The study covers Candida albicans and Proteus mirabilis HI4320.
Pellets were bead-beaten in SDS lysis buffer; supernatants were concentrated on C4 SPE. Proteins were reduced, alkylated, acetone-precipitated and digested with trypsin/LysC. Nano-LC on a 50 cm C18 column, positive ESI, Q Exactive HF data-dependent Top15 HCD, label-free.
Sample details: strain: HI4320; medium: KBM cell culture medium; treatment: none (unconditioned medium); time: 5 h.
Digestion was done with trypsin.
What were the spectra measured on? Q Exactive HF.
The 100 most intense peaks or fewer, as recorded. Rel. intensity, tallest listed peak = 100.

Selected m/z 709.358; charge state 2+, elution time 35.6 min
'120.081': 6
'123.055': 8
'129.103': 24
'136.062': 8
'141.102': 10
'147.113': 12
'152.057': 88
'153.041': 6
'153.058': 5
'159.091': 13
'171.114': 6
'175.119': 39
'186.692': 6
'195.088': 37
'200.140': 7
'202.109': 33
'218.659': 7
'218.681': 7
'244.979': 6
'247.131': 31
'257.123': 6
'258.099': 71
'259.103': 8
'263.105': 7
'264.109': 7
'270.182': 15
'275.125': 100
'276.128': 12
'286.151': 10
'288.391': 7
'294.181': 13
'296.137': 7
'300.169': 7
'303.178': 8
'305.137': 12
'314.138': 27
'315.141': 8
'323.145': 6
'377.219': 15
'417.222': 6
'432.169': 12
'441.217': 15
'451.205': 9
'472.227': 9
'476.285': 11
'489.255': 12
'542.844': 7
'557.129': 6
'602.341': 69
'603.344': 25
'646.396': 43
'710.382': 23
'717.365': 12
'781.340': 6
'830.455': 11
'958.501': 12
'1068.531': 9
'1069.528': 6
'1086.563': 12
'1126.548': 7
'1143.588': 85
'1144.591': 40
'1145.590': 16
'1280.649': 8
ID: HHGQQIDIWQR
Posterior probability: 0.99
Mods: none
Chemical formula: C62H92N22O17
Monoisotopic mass: 1416.7011 Da
Matched intensity: 53%
Bonds covered: 10 of 10
Protein: Transcriptional regulator (PMI2548, B4EXE7)
Residues: 54-64
Organism: Proteus mirabilis
Observed mass: 1416.701 Da
Peaks accounted for: 159.091 Imm-W, 175.119 y1, 195.088 internal-HG, 247.131 a2, 257.123 internal-QQ, 275.125 b2, 276.128 b2+i, 286.151 y2-NH3, 300.169 internal-IW, 303.178 y2, 314.138 b3-H2O, 315.141 b3-H2O+i, 323.145 internal-HGQ, 451.205 internal-HGQQ, 472.227 y3-NH3, 489.255 y3, 602.341 y4, 603.344 y4+i, 717.365 y5, 830.455 y6, 958.501 y7, 1086.563 y8, 1143.588 y9, 1144.591 y9+i, 1145.590 y9+2i, 1280.649 y10